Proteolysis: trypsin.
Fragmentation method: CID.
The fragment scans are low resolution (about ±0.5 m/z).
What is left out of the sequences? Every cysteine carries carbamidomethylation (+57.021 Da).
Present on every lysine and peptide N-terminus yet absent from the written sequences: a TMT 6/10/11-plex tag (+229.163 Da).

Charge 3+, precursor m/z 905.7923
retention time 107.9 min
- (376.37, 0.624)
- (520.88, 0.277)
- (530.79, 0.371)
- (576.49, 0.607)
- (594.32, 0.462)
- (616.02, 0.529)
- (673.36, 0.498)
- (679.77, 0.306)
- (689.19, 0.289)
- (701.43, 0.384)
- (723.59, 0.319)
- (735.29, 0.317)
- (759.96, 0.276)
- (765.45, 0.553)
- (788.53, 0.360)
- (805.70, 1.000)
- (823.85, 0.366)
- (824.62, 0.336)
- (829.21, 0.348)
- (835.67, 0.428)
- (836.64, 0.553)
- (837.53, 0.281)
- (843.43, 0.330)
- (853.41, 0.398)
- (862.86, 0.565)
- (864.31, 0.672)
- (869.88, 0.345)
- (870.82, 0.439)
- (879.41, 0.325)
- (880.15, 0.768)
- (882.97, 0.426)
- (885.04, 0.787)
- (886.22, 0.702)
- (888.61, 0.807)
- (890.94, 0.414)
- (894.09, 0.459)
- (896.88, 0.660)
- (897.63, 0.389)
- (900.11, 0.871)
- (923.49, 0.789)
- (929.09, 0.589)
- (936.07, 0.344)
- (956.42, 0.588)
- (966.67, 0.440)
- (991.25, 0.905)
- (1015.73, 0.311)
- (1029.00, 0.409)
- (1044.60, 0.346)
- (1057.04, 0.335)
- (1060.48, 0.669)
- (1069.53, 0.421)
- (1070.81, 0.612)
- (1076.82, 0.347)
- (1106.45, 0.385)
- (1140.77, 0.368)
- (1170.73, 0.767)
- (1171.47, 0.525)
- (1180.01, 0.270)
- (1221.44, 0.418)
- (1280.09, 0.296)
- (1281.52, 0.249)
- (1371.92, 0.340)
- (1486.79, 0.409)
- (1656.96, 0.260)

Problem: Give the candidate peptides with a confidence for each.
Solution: AEVWQLLAGCHDNQEMLDK
Posterior probability: 0.99

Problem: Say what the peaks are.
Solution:
mz,ion
376.37,y1
735.29,y4
864.31,y5
1106.45,y7
1221.44,y8
759.96,y10++
788.53,y11++
823.85,y12++
880.15,y13++
843.43,b5
956.42,b6
1069.53,b7
862.86,b13++
991.25,b15++
1170.73,b18++
679.77,y9++ or b10++
805.70,b12++ or y18+++